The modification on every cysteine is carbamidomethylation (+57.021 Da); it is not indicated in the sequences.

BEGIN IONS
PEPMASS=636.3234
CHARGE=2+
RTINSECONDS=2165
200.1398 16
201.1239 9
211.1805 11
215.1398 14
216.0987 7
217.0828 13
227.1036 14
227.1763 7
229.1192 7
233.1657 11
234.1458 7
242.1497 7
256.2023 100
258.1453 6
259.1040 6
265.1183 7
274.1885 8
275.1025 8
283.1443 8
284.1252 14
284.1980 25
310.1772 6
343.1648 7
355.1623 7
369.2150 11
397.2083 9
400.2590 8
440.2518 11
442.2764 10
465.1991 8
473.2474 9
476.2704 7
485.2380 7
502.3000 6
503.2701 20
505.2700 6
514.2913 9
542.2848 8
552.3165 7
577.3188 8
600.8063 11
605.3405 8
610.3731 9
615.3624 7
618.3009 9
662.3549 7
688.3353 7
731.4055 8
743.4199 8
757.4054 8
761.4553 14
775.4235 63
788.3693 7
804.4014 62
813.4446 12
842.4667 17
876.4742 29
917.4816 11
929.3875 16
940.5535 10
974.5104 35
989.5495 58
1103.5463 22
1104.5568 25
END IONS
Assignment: APEGISVDWAAR
Confidence: secure, 99%
Lower-ranked matches: none close
Elemental formula: C56H86N16O18; Calculated monoisotopic mass: 1270.6306 Da; Matched intensity: 22%; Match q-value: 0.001; Protein match: Nidogen (LOC113522349, A0A6J1X310); Location: 1102-1113; Taxon: Galleria mellonella; Observed mass: 1270.632 Da; Residues the ladder does not order: S6-V7, W9-R12
Fragment assignments: b4+ 355.16, y4+ 503.27, y11++ 600.81, y5+ 618.30, y7+ 804.40, y8+ 917.48, y9+ 974.51, y10+ 1103.55, y10+ iso1 1104.56

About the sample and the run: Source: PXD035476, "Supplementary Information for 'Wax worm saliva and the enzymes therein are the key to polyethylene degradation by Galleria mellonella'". Species of origin: Galleria mellonella. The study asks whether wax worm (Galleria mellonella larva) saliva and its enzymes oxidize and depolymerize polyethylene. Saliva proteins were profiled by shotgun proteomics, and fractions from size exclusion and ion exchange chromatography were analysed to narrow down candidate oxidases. Saliva diluted in Tris-Cl/NaCl/DTT/glycerol buffer; tryptic peptides separated on Easy-nLC 1000 with PepMap C18 (15 cm), 60 min gradient; Q Exactive HF, data-dependent top-15 HCD, positive mode; Sequest/Proteome Discoverer search. Sample conditions: material: saliva; time: larva; medium: beeswax. The protein sample was treated with trypsin for digestion. Instrument | Q Exactive HF.